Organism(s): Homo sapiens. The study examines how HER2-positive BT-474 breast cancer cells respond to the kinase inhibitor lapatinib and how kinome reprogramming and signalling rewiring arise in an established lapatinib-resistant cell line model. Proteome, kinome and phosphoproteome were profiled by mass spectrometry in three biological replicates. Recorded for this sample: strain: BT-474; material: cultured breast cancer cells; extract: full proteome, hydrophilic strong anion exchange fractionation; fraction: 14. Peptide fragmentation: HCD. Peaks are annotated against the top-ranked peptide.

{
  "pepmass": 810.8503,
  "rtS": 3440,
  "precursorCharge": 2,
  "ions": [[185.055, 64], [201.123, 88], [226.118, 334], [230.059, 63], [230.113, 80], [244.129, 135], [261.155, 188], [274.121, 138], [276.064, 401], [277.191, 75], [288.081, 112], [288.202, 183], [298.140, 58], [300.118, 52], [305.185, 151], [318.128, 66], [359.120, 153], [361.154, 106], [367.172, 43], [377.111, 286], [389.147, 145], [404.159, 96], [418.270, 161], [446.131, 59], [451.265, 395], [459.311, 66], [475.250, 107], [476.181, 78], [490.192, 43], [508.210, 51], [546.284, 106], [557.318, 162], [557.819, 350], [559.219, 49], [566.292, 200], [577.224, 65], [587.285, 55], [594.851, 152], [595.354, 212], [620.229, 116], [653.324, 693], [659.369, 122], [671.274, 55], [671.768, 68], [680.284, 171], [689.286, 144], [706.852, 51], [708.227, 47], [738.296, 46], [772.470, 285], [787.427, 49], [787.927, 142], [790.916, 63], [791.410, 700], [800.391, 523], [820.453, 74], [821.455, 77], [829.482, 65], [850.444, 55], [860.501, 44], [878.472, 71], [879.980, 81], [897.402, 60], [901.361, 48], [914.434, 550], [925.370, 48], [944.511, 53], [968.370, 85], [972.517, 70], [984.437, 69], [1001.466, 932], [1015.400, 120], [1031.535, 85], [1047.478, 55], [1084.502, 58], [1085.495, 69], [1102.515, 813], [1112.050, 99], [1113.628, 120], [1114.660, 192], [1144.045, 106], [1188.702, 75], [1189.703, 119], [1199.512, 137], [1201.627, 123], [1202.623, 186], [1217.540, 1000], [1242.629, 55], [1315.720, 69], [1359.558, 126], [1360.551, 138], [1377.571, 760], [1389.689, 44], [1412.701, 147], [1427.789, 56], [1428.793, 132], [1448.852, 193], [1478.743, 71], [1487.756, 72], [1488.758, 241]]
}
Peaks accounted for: 226.12 (b2-H2O+), 244.13 (b2+), 274.12 (int(IC[Carbamidomethyl])), 276.06 (int(C[Carbamidomethyl]D)), 288.20 (y2+), 377.11 (int(C[Carbamidomethyl]DT)), 389.15 (int(IC[Carbamidomethyl]D)), 404.16 (b3+), 451.27 (y3+), 490.19 (int(IC[Carbamidomethyl]DT)), 566.29 (y4+), 620.23 (b5+), 653.32 (y5+), 680.28 (y11-H2O++), 689.29 (y11++), 800.39 (y6+), 897.40 (y7-NH3+), 914.43 (y7+), 968.37 (b8+), 984.44 (y8-NH3+), 1001.47 (y8+), 1084.50 (y9-H2O+), 1085.50 (y9-NH3+), 1102.52 (y9+), 1217.54 (y10+), 1359.56 (y11-H2O+), 1360.55 (y11-NH3+), 1377.57 (y11+)
Likeliest peptide: [Carbamyl]-SIC[Carbamidomethyl]DTSNFSDYIR 0.99
Modified residues: carbamylation on the N-terminus and carbamidomethylation on C3; Monoisotopic mass: 1619.6886 Da; Precursor error: -1.6 ppm; Explained intensity: 53%; Protein match: Ubiquitin-like modifier-activating enzyme 1 (UBA1, P22314); Position in protein: 276-288; Observed mass: 1619.686 Da; Stretches of unproven order: S1-I2, I12-R13